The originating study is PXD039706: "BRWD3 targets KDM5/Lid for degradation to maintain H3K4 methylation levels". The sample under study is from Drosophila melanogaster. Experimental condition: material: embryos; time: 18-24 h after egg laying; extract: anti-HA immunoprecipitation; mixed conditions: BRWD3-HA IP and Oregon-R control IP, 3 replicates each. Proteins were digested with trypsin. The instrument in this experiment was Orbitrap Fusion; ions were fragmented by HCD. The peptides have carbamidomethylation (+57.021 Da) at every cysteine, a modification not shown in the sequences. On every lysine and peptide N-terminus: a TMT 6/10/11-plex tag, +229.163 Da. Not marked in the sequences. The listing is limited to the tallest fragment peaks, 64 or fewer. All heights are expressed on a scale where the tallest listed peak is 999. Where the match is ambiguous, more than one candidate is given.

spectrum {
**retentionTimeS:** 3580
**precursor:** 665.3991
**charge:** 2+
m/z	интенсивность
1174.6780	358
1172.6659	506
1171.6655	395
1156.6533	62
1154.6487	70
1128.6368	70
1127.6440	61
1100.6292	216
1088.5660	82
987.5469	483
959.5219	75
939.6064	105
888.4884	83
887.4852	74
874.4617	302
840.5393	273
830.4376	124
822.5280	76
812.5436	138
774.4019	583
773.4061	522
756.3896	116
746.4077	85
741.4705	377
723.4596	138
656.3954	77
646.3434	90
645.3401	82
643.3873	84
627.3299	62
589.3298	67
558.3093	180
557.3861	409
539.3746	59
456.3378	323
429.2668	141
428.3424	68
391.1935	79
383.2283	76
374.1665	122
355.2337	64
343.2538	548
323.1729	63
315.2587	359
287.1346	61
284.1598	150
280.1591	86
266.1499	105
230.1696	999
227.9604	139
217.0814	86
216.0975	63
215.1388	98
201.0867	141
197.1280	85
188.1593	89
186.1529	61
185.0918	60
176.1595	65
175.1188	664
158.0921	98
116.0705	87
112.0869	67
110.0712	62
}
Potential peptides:
#1 LITPSVVSER [near certain, 99%]
Molecular formula: C56[13C]4H105N14[15N]O18; Theoretical neutral mass: 1328.7867 Da; Share of listed intensity explained: 58%; Bond coverage: 7 of 9; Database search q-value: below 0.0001; Protein: Small ribosomal subunit protein eS25 (RpS25, P48588); Neutral mass: 1328.784 Da; Order not shown by the fragments: P4-S5, S8-E9
Peaks accounted for: y(1)+ 175.12, y(3)+ 391.19, y(5)+ 589.33, y(8)+ 874.46, y(9)+ 987.55, b(1)+ 343.25, b(2)+ 456.34, b(3)+ 557.39, b(5)+ 741.47, b(6)+ 840.54, b(7)+ 939.61, y(1)-NH3+ 158.09, y(2)-NH3+ 287.13, y(3)-NH3+ 374.17, y(7)-NH3+ 756.39, b(3)-H2O+ 539.37, b(5)-H2O+ 723.46, b(6)-H2O+ 822.53, a(1)+ 315.26, a(2)+ 428.34, a(6)+ 812.54, precursor-H2O++ 656.40, internal PS 185.09, internal IT-H2O 197.13, internal IT 215.14, internal SE 217.08, internal PSV-H2O 266.15, internal PSV 284.16, internal PSVV 383.23, immonium R-NH3 112.09, tag ion 230.17